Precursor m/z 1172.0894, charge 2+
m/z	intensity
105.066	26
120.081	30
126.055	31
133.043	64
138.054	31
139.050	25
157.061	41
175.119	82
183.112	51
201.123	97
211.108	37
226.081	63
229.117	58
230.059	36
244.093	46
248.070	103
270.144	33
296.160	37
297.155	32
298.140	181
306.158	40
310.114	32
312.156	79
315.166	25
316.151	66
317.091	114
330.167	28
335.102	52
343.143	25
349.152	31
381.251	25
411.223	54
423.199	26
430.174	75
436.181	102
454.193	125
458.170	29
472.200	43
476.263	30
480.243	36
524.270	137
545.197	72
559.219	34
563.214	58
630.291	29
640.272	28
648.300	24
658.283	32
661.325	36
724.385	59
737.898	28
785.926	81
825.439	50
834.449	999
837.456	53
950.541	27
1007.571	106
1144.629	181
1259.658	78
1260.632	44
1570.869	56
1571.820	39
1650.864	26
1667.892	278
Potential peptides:
#1 EVSC[Carbamidomethyl]SIPPTIDHGIITFAVMR [0.99]
Chemical formula: C103H167N27O31S2; Monoisotopic mass: 2342.1763 Da
Peak assignments:
175.119: y(1)
306.158: y(2)
476.263: y(4)
724.385: y(6)
837.456: y(7)
950.541: y(8)
1007.571: y(9)
1144.629: y(10)
1259.658: y(11)
785.926: y(14)++
1667.892: y(15)
834.449: y(15)++
229.117: b(2)
316.151: b(3)
563.214: b(5)
1650.864: y(15)-NH3
825.439: y(15)-H2O++
211.108: b(2)-H2O
298.140: b(3)-H2O
458.170: b(4)-H2O
545.197: b(5)-H2O
658.283: b(6)-H2O
201.123: a(2)
230.059: internal-SC[Carbamidomethyl]-H2O
248.070: internal-SC[Carbamidomethyl]
296.160: internal-PPT
310.114: internal-DHG
312.156: internal-TID-H2O
317.091: internal-SC[Carbamidomethyl]S-H2O
330.167: internal-TID
335.102: internal-SC[Carbamidomethyl]S
423.199: internal-IDHG
524.270: internal-PPTID
661.325: internal-PPTIDH
120.081: F immonium
133.043: C(cam) immonium

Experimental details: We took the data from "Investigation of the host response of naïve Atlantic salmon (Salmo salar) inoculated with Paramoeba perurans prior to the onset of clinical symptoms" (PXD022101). The sample originates from Salmo salar. The sample: material: blood serum. For digestion, trypsin was used. The instrument was Q Exactive, and the fragmentation method was HCD.